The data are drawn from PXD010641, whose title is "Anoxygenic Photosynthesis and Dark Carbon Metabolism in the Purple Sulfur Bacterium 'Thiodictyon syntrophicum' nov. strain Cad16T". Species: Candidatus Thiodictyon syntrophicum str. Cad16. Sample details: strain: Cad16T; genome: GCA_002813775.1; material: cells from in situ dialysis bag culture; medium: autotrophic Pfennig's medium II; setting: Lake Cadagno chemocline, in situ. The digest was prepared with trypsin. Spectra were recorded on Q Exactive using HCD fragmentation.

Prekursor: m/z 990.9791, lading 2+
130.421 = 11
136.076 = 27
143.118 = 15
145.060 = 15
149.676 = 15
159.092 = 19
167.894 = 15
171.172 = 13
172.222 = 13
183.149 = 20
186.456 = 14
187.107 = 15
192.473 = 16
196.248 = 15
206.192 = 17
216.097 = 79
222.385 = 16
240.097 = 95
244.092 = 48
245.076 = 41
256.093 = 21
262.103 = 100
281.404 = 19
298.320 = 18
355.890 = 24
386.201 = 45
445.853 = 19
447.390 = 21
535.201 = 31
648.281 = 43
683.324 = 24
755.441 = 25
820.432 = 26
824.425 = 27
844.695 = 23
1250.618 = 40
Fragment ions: 262.103 y2+; 535.201 y5+; 648.281 y6+; 145.060 b2+; 216.097 b3+; 386.201 b5+; 244.092 y2-H2O+; 245.076 y2-NH3+; 824.425 b10-H2O+; 136.076 imm. Y
Possible identities:
1. SGAVAQGLSAINTYIGSEQD (good, 90%)
Mods: none
Elemental formula: C83H133N23O33
Mass error: +0.0 ppm
Bond coverage: 6 of 19
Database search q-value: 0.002
Species: Candidatus Thiodictyon
Measured neutral mass: 1979.944 Da